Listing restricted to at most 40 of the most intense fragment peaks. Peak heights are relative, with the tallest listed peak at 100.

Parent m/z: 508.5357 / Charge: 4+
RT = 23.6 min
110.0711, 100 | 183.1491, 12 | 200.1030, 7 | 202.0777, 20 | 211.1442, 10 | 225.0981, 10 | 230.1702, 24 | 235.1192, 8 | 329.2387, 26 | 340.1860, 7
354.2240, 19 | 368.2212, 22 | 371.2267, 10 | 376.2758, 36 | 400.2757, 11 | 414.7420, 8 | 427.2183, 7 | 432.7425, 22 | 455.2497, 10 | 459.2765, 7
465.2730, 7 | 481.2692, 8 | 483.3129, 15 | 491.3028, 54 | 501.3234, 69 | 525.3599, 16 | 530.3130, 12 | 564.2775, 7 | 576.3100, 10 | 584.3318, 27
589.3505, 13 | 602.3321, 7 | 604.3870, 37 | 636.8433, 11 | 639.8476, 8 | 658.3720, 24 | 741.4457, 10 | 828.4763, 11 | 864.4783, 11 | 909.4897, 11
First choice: (tmt)-GLTPHEPLESHIDK(tmt)
Conf.: 0.99
Modified residues: a TMT 6/10/11-plex tag on the N-terminus and a TMT 6/10/11-plex tag on K14; Calculated mass: 2030.1202 Da; Error: -3.2 ppm; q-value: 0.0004; Precursor neutral mass: 2030.114 Da; Specificity: one end was not made by the enzyme; Order not shown by the fragments: G1-L2, P4-H5, L8-E9
Peak identities: 376.2758 is y1 +K(tmt) | 491.3028 is y2 +D | 604.3870 is y3 +I | 741.4457 is y4 +H | 371.2267 is y4²⁺ | 828.4763 is y5 +S | 414.7420 is y5²⁺ | 584.3318 is y8²⁺ +PLE | 400.2757 is b2 +(tmt)-GL | 501.3234 is b3 +T | 368.2212 is b5²⁺ +PH | 864.4783 is b6 +E | 432.7425 is b6²⁺ | 481.2692 is b7²⁺ +P | 602.3321 is b9²⁺ +LE | 639.8476 is y9-H2O²⁺ | 483.3129 is b3-H2O | 636.8433 is b10-H2O²⁺ | 183.1491 is internal PL-CO | 211.1442 is internal PL | 225.0981 is internal SH | 235.1192 is internal PH | 340.1860 is internal EPL | 427.2183 is internal PLES | 564.2775 is internal PLESH | 110.0711 is imm. H | 230.1702 is tag ion

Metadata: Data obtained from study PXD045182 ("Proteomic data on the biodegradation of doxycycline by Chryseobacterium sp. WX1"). Taxonomy: Chryseobacterium sp. P567. Recorded for this sample: strain: WX1; material: cells; time: 24 h; medium: doxycycline degradation medium. The enzyme used for digestion was trypsin. Fragmentation: HCD; instrument: Orbitrap Exploris 480.